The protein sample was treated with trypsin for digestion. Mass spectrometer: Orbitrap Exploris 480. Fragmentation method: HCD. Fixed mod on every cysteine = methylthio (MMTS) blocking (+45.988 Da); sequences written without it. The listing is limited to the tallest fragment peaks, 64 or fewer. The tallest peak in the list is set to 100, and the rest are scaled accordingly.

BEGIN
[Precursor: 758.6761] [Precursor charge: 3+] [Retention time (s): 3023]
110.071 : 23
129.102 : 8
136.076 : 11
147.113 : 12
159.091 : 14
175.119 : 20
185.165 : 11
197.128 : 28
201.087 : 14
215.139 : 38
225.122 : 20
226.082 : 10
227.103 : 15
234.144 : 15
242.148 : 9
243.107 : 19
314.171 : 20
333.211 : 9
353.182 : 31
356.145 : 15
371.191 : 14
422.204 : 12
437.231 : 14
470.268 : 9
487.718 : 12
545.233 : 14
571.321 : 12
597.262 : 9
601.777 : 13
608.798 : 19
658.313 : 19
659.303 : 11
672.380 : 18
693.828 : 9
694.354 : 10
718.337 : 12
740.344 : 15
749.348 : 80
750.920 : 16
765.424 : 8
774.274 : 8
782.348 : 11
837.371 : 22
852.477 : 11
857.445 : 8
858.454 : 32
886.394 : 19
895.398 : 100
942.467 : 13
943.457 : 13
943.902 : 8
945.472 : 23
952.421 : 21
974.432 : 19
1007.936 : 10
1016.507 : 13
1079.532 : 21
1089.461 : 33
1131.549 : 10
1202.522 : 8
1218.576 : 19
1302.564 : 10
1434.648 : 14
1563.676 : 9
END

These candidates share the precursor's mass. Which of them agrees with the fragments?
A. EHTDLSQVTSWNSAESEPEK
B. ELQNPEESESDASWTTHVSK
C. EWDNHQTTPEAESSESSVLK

Which one? B, ELQNPEESESDASWTTHVSK.

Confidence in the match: 0.99
Ion assignments: 110.071 Imm-H; 129.102 y(1)-H2O; 147.113 y(1); 159.091 Imm-W; 215.139 a(2); 225.122 b(2)-H2O; 227.103 internal PE; 234.144 y(2); 242.148 internal LQ; 243.107 internal QN; 333.211 y(3); 353.182 b(3)-H2O; 356.145 internal PEE; 371.191 b(3); 470.268 y(4); 571.321 y(5); 672.380 y(6); 782.348 y(14)^2; 858.454 y(7); 886.394 y(16)-H2O^2; 895.398 y(16)^2; 943.902 y(17)-NH3^2; 945.472 y(8); 952.421 y(17)^2; 1007.936 y(18)-NH3^2; 1016.507 y(9); 1131.549 y(10); 1218.576 y(11); 1434.648 y(13); 1563.676 y(14)
Probably mixed in: EALIDHGEEFAER (2+, m/z 758.36): 175.119 y(1); 201.087 b(2); 314.171 b(3); 837.371 y(7); 974.432 y(8); 1089.461 y(9)